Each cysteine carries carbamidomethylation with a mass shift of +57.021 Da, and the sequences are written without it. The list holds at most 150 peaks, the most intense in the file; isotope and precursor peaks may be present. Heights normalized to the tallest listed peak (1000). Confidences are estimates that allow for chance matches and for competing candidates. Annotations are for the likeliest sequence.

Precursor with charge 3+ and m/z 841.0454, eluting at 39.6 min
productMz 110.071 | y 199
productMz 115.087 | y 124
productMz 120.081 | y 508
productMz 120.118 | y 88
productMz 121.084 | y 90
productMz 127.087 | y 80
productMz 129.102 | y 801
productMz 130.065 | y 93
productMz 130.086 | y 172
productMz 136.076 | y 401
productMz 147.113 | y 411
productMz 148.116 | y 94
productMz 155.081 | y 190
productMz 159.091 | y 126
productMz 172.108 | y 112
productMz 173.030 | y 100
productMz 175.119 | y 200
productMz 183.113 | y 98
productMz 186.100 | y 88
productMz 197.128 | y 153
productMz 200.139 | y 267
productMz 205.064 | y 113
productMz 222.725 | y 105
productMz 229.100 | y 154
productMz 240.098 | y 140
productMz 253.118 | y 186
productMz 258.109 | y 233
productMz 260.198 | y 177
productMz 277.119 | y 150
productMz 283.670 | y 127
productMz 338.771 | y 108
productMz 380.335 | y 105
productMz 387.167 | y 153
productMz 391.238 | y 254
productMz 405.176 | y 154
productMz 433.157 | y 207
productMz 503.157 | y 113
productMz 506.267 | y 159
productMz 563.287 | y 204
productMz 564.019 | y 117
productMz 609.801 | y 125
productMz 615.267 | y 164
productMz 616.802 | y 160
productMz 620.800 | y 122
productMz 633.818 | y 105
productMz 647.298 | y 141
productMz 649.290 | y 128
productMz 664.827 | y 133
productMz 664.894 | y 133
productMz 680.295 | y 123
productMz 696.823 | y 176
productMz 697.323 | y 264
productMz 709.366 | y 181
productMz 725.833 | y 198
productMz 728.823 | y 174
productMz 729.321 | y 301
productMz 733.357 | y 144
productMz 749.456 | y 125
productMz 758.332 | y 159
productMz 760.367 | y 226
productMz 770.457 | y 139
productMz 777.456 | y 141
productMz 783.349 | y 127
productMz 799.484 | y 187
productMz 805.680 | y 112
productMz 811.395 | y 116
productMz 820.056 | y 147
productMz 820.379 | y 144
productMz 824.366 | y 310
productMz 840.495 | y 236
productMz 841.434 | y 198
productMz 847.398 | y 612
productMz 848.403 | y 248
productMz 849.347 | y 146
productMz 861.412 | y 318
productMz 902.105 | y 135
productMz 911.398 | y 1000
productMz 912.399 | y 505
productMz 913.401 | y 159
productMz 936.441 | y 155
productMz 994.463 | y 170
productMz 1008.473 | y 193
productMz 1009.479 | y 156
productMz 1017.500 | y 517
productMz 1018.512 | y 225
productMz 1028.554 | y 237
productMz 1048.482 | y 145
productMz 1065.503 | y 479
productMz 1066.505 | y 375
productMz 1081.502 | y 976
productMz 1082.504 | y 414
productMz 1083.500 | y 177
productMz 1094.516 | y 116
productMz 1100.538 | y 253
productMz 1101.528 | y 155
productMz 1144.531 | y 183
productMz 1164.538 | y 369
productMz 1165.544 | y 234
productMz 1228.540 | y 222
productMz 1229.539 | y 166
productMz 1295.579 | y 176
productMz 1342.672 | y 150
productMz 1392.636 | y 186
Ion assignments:
147.113  y1
260.198  y2
391.238  y3
506.267  y4
563.287  y5
824.366  y7
911.398  y8
1081.502  y10
1228.540  y11
680.295  y12++
728.823  y13++
200.139  b2
733.357  b6
861.412  b7
1008.473  b8
1065.503  b9
647.298  b11++
129.102  y1-H2O
130.086  y1-NH3
760.367  y7-CH4SO
847.398  y8-CH4SO
1017.500  y10-CH4SO
1164.538  y11-CH4SO
1295.579  y12-CH4SO
1392.636  y13-CH4SO
696.823  y13-CH4SO++
183.113  b2-NH3
1048.482  b9-NH3
387.167  int. EQF-H2O
405.176  int. EQF
433.157  int. GPMM[Oxidation]
120.081  imm(F)
121.084  imm(F) M+1
148.116  y1 M+1
697.323  y13-CH4SO++ M+1
729.321  y13++ M+1
848.403  y8-CH4SO M+1
912.399  y8 M+1
913.401  y8 M+2
1009.479  b8 M+1
1018.512  y10-CH4SO M+1
1066.505  b9 M+1
1082.504  y10 M+1
1083.500  y10 M+2
1165.544  y11-CH4SO M+1
1229.539  y11 M+1
Sequence: AKEQFEQFGPMM[Oxidation]GLSNM[Oxidation]GDMIK, probability 98%
Modified residues: oxidation on M12 and oxidation on M17
Elemental formula: C107H169N27O35S4
Calculated mass: 2520.1157 Da
Mass error: -0.5 ppm
Matched intensity: 61%
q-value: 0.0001
Stretches of unproven order: A1-K2, E3-E6, G13-L14, N16-M17

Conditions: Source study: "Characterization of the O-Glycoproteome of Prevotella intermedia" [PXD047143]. In terms of species, the sample is from Prevotella intermedia ATCC 25611 = DSM 20706. Digestion protease: trypsin. The instrument in this experiment was Orbitrap Fusion Lumos.